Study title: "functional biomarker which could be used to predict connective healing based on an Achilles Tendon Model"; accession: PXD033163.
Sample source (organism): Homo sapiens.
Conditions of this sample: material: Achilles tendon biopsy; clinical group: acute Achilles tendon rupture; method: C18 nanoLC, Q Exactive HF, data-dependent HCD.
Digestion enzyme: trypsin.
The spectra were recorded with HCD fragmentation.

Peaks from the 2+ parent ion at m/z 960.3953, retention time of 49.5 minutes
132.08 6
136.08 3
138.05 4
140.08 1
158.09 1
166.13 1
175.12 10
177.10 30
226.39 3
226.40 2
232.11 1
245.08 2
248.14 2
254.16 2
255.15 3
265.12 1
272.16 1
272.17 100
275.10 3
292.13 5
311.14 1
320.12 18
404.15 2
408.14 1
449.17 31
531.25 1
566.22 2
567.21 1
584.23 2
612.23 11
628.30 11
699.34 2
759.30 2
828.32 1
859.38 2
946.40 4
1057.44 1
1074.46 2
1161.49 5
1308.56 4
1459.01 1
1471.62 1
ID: (cam)-FDEYFSQSC(cam)APGSDPR
Confidence: more likely than not
Other candidates: nothing close
Fragment annotation: Imm-Y (136.08) | y1-NH3+ (158.09) | y1+ (175.12) | a1+ (177.10) | internal DE (245.08) | y2-H2O+ (254.16) | y2-NH3+ (255.15) | y2+ (272.17) | a2+ (292.13) | internal YF (311.14) | b2+ (320.12) | internal DEY (408.14) | b3+ (449.17) | y5+ (531.25) | a4+ (584.23) | b4+ (612.23) | y6+ (628.30) | y7+ (699.34) | b5+ (759.30) | b6-H2O+ (828.32) | y8+ (859.38) | y9+ (946.40) | y10-NH3+ (1057.44) | y10+ (1074.46) | y11+ (1161.49) | y12+ (1308.56) | y13+ (1471.62)